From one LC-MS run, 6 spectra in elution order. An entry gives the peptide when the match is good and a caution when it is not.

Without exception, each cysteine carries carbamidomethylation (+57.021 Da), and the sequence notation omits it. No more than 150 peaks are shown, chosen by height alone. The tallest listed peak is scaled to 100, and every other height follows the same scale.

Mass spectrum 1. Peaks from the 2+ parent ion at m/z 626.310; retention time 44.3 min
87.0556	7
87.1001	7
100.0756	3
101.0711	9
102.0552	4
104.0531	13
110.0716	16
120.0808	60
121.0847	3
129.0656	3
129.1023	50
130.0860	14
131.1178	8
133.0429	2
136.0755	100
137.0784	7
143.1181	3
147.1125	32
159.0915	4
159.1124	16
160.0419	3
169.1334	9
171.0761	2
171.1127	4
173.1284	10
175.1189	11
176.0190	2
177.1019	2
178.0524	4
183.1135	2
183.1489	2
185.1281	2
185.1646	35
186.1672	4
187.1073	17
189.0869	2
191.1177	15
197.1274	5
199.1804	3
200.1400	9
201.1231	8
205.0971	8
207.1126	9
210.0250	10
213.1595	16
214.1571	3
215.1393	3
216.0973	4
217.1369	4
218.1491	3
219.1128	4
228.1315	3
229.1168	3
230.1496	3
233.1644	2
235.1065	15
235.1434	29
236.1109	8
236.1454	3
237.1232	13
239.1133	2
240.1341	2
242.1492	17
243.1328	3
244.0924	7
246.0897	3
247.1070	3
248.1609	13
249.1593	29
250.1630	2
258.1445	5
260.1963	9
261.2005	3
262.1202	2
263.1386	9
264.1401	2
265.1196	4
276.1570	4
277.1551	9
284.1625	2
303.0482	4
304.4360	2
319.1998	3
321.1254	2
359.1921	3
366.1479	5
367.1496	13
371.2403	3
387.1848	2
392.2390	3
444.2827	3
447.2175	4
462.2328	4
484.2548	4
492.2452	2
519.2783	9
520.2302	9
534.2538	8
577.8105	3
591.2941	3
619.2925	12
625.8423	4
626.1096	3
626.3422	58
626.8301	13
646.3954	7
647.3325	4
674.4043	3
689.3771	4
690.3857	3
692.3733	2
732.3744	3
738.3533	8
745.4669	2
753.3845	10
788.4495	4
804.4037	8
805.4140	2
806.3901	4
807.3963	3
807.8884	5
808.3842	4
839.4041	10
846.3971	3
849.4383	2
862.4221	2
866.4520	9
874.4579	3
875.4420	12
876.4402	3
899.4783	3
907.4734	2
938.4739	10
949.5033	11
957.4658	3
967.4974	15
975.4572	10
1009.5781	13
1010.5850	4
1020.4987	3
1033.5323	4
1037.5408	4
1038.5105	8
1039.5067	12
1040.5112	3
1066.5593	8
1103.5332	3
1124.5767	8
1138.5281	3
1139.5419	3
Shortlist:
1) LYENIVDEEK (confidence 0.70)
2) none of these (confidence 0.30)
Peak labels:
147.1125: y1 +K
276.1570: y2 +E
619.2925: y5 +VDE
732.3744: y6 +I
975.4572: y8 +EN
1138.5281: y9 +Y
277.1551: b2 +LY
520.2302: b4 +EN
129.1023: y1-H2O
130.0860: y1-NH3
258.1445: y2-H2O
387.1848: y3-H2O
957.4658: y8-H2O
249.1593: a2
492.2452: a4
87.0556: imm. N
102.0552: imm. E
136.0755: imm. Y
137.0784: imm. Y M+1
250.1630: a2 M+1

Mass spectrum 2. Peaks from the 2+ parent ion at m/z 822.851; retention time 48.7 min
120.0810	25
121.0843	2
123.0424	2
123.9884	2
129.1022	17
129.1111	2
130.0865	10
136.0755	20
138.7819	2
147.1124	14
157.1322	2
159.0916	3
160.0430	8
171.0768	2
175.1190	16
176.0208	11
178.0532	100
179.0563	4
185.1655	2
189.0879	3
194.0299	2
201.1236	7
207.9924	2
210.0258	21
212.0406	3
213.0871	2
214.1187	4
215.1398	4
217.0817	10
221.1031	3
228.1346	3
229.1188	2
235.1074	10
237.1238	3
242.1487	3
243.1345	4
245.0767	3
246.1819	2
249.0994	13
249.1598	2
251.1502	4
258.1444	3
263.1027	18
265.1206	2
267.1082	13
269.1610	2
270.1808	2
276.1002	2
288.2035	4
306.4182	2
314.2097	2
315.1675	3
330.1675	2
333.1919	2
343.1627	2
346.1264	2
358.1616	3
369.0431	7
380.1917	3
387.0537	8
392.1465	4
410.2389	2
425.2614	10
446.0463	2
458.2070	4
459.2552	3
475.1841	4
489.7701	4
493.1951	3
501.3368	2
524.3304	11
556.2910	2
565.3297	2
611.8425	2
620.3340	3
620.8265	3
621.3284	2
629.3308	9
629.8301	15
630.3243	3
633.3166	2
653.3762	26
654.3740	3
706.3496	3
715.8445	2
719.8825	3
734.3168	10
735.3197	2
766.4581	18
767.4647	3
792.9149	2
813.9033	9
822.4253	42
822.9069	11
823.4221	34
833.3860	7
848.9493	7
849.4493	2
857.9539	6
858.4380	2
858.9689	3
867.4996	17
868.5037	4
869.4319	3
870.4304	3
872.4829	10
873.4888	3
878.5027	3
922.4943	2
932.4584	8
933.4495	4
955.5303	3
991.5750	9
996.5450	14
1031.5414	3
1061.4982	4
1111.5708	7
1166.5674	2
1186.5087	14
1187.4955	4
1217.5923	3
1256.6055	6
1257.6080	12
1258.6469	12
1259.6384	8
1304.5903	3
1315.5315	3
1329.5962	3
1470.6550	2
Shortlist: unknown

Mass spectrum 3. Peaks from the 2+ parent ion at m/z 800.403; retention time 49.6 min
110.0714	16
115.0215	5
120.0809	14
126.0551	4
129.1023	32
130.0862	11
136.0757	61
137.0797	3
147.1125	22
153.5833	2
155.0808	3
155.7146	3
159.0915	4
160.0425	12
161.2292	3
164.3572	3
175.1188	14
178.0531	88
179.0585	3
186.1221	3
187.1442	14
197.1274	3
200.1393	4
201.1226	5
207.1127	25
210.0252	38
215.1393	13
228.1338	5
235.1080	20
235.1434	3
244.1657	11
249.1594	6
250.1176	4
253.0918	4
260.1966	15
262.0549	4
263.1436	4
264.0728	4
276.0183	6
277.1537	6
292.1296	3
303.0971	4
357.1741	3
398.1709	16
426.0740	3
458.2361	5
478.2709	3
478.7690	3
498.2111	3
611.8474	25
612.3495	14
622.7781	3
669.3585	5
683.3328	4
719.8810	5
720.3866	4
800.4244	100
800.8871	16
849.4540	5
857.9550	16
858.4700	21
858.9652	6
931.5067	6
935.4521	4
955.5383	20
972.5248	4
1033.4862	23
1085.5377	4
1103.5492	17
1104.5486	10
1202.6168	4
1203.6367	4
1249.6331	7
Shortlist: unidentified

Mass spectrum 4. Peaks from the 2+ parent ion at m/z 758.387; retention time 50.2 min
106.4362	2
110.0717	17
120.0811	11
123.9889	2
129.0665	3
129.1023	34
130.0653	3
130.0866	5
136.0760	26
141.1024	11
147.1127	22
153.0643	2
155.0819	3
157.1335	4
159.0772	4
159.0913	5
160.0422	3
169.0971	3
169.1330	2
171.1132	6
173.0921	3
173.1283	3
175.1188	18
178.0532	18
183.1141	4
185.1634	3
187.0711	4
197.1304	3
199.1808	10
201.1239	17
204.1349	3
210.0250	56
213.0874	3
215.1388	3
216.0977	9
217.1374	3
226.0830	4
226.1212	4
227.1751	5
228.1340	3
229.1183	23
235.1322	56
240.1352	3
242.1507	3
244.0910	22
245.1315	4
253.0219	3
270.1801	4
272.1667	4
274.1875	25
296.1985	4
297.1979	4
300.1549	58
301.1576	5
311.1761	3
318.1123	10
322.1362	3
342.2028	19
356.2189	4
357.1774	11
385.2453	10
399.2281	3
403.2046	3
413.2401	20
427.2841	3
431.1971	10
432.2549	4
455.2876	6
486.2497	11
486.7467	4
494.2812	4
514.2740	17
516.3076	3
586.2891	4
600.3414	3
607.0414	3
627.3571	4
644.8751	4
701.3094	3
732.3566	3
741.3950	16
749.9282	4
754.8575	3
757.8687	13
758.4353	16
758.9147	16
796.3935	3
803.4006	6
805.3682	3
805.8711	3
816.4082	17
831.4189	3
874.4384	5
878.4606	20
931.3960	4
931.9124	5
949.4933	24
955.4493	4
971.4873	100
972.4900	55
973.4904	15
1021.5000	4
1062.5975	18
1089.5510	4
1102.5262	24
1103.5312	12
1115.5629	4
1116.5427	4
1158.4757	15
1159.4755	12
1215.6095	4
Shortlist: not identified
A peptide near this m/z would explain some peaks: EVLLLAHNLPQNR/2 at m/z 758.93, with y1 175.1188, b2 229.1183, b3 342.2028, b4 455.2876, y4 514.2740, y5 627.3571, y6 741.3950, y7 878.4606, y8 949.4933

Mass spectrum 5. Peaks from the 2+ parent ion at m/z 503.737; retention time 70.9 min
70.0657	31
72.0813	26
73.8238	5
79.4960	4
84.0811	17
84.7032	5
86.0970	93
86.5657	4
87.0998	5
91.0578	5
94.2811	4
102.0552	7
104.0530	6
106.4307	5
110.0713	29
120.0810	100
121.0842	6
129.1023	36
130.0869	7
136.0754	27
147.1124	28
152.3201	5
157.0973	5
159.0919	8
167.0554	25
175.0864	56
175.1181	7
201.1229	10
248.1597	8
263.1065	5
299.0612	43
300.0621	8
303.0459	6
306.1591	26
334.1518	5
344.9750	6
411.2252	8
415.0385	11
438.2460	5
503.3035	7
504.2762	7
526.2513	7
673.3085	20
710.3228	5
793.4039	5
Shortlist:
1) FWFDYTK (confidence 0.90)
Matched intensity: 40%; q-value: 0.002
Peak labels:
147.1124: y1 +K
248.1597: y2 +T
411.2252: y3 +Y
526.2513: y4 +D
673.3085: y5 +F
334.1518: b2 +FW
129.1023: y1-H2O
130.0869: y1-NH3
306.1591: a2
84.0811: imm. K-NH3
120.0810: imm. F
136.0754: imm. Y
159.0919: imm. W
121.0842: imm. F M+1

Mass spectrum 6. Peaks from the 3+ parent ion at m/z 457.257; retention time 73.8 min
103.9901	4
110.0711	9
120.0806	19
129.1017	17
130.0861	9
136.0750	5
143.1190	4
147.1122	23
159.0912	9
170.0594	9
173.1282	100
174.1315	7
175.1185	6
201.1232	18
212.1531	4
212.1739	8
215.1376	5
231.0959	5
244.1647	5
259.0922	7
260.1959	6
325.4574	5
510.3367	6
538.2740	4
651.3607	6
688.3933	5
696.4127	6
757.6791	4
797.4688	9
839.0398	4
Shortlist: not identified

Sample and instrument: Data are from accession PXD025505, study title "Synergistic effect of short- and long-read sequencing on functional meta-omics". Recorded for this sample: organism: human gut metagenome; material: feces; clinical group: healthy; extract: protein fraction from sequential DNA/RNA/protein extraction, in-gel tryptic digest. Digested with trypsin. Note that the instrument was Q Exactive HF.